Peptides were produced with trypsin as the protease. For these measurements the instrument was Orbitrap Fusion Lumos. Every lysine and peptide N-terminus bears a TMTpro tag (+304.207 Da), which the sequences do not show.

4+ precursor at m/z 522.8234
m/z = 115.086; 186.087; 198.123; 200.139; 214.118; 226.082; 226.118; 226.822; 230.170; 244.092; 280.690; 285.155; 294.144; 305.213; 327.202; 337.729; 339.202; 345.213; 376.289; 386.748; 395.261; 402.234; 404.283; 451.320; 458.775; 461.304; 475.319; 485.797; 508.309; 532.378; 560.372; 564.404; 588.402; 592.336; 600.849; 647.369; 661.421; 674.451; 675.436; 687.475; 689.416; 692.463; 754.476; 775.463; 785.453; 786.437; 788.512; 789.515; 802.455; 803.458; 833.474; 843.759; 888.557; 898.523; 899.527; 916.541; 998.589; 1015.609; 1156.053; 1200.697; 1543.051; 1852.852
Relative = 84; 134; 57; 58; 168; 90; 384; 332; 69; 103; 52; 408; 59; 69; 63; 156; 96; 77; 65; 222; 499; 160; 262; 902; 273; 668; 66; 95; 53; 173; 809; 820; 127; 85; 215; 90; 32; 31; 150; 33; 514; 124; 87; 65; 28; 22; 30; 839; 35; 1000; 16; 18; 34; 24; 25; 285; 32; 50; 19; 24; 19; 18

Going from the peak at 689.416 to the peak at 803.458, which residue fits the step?
Taking the difference yields 114.042, in agreement with asparagine (N), residue mass 114.043.

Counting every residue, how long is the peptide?
A total of 14 residues.

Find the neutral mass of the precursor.
2087.264 Da, the result of (m/z minus 1.00728) times 4.

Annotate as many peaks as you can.
451.320: y1, 564.404: y2, 692.463: y3, 789.515: y4, 395.261: y4++, 404.283: b1, 461.304: b2, 560.372: b3, 689.416: b4, 803.458: b5, 916.541: b6, 1015.609: b7, 1200.697: b9, 674.451: y3-H2O, 675.436: y3-NH3, 386.748: y4-NH3++, 785.453: b5-H2O, 786.437: b5-NH3, 998.589: b7-NH3, 376.289: a1, 532.378: a3, 661.421: a4, 775.463: a5, 186.087: int(NA), 198.123: int(PQ-CO), 214.118: int(VN), 226.082: int(EN-H2O), 226.118: int(PQ), 244.092: int(EN), 285.155: int(VNA), 327.202: int(NLV), 339.202: int(PQL), 305.213: tag ion

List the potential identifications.
VGVENLVNAVPQLK
Probability correct: 99%
Lower-ranked matches: n/a

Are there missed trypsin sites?
There are none.